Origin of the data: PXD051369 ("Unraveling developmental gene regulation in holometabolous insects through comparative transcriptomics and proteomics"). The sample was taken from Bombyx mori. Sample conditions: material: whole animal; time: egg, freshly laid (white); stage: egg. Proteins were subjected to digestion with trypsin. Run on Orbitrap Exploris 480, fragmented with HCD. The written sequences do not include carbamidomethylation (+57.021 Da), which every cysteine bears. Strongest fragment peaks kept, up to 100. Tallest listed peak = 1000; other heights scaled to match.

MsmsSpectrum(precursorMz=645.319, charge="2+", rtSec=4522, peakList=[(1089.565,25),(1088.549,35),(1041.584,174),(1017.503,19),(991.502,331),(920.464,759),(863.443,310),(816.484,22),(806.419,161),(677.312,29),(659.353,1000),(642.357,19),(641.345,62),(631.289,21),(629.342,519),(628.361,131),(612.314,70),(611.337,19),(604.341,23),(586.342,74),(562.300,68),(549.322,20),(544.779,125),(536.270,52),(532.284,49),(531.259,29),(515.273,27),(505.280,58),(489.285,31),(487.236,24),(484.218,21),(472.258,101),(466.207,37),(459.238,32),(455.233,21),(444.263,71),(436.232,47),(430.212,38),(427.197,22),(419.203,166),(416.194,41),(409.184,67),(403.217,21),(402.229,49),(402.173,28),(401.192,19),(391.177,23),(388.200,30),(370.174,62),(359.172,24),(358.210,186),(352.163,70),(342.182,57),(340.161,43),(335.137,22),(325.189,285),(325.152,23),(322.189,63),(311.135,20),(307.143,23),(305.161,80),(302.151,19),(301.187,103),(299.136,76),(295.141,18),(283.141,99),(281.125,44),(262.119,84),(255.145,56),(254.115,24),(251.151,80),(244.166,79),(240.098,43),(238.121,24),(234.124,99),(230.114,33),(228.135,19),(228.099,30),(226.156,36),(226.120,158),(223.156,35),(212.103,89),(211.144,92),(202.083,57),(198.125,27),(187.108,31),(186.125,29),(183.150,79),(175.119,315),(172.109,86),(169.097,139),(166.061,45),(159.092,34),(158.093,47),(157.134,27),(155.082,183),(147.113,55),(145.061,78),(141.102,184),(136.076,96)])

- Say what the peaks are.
  147.11 → y1
244.17 → y2
301.19 → y3
358.21 → y4
505.28 → y5
562.30 → y6
659.35 → y7
806.42 → y8
863.44 → y9
920.46 → y10
991.50 → y11
1088.55 → y12
544.78 → y12++
145.06 → b2
202.08 → b3
299.14 → b4
370.17 → b5
427.20 → b6
484.22 → b7
631.29 → b8
226.16 → y2-H2O
536.27 → y12-NH3++
281.13 → b4-H2O
352.16 → b5-H2O
409.18 → b6-H2O
466.21 → b7-H2O
141.10 → PA-CO internal
155.08 → GP internal
169.10 → PA internal
212.10 → GGP internal
226.12 → GPA internal
262.12 → GGF internal
283.14 → GGPA internal
302.15 → GFP internal
359.17 → GGFP internal
416.19 → PGFGG internal
430.21 → PAGGF internal

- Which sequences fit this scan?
  SGGPAGGFPGFGGPK [confident, 99%]

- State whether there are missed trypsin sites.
  No.

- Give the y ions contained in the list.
  y1, y2, y3, y4, y5, y6, y7, y8, y9, y10, y11 and y12.

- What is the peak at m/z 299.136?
  Identity of m/z 299.136: b4 - the first 4 residues (SGGP), charge 1+.